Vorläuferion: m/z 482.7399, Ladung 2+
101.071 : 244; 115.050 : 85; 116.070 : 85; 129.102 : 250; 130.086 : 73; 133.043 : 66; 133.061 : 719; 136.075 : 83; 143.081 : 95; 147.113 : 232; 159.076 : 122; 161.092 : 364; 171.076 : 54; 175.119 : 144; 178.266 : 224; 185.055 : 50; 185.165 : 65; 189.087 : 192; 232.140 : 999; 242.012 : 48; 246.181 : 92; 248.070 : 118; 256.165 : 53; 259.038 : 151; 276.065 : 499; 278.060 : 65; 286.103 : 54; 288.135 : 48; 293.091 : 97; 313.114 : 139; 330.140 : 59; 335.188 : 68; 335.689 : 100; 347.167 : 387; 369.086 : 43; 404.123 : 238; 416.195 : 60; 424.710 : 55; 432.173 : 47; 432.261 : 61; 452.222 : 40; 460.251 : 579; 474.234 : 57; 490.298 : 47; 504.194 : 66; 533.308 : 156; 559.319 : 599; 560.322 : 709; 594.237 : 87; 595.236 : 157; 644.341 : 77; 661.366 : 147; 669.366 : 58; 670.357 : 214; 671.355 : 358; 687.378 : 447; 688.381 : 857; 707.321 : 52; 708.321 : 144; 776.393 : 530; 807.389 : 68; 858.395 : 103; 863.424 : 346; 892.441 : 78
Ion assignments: 147.113 y1 | 246.181 y2 | 432.261 y3 | 533.308 y4 | 661.366 y5 | 776.393 y6 | 863.424 y7 | 189.087 b2 | 432.173 b4 | 129.102 y1-H2O | 130.086 y1-NH3 | 644.341 y5-NH3 | 171.076 b2-H2O | 286.103 b3-H2O | 161.092 a2 | 101.071 imm(Q)
Peptide call: TSDQTWVK - 99%
Theoretical neutral mass: 963.4662 Da; Explained intensity: 23%; Bond coverage: 7 of 7; Source protein: Cytoplasmic dynein 1 heavy chain 1 (DYNC1H1, A0A2I3M4W4); Position in protein: 2695-2702; Neutral mass: 963.465 Da; Residues whose order the peaks leave open: none

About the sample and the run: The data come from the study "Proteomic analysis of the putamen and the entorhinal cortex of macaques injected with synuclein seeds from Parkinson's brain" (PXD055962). Enzyme: trypsin. Spectra were acquired by HCD fragmentation; the instrument was Orbitrap Fusion Lumos.